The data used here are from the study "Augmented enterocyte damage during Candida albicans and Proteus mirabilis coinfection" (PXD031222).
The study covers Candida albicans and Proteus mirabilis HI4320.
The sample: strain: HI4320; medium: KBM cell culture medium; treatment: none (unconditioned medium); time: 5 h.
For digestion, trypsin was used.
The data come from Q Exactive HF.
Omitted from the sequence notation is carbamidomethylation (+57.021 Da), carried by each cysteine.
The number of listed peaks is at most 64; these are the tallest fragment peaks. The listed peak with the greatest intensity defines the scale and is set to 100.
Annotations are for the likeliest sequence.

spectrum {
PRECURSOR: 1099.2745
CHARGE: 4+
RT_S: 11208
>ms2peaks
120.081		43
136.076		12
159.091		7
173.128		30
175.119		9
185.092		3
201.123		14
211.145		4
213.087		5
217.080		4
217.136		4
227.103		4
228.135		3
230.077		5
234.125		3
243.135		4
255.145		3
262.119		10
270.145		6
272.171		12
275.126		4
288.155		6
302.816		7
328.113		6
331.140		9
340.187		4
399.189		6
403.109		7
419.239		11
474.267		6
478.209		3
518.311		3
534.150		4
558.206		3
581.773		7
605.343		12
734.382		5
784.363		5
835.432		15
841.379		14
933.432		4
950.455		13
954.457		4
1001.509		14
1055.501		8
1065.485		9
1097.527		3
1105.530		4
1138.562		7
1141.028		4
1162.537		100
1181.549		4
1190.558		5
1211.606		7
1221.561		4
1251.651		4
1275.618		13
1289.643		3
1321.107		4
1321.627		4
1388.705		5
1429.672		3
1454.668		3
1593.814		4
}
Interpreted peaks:
120.081 → F immonium
136.076 → Y immonium
173.128 → a2
175.119 → y1
185.092 → int PD-28
201.123 → b2
211.145 → int PL
213.087 → int PD
217.080 → int SE
227.103 → int EP
234.125 → int FN-28
243.135 → int LE
255.145 → y2-17
262.119 → int FN
270.145 → b3-18
272.171 → y2
288.155 → b3
328.113 → int PDD
340.187 → int EPL
399.189 → b4-18
419.239 → y3
518.311 → y4
558.206 → int PDDTE
581.773 → y10^2+
605.343 → y5
734.382 → y6
835.432 → y7
933.432 → y8-17
950.455 → y8
1065.485 → y9
1097.527 → b19^2+
1141.028 → b20^2+
1162.537 → y10
1181.549 → b21-18^2+
1190.558 → b21^2+
1275.618 → y11
1321.107 → b23^2+
1388.705 → y12
1429.672 → b25-17^2+
1593.814 → b14
Match: SLSEPLESLYHVTHEQLDDSVFNFSMLLPDDTESVFPR, 0.99
Theoretical neutral mass: 4393.0736 Da; Precursor error: -1.1 ppm; Explained intensity: 75%; Bond coverage: 19 of 37; Protein match: UPF0149 protein PMI2025 (PMI2025, B4F0P3); Location: 63-100; Protein's organism: Proteus mirabilis; Observed mass: 4393.069 Da; Order taken from the database: S1-L2, E4-H14, E15-D19, F22-N23, F24-M26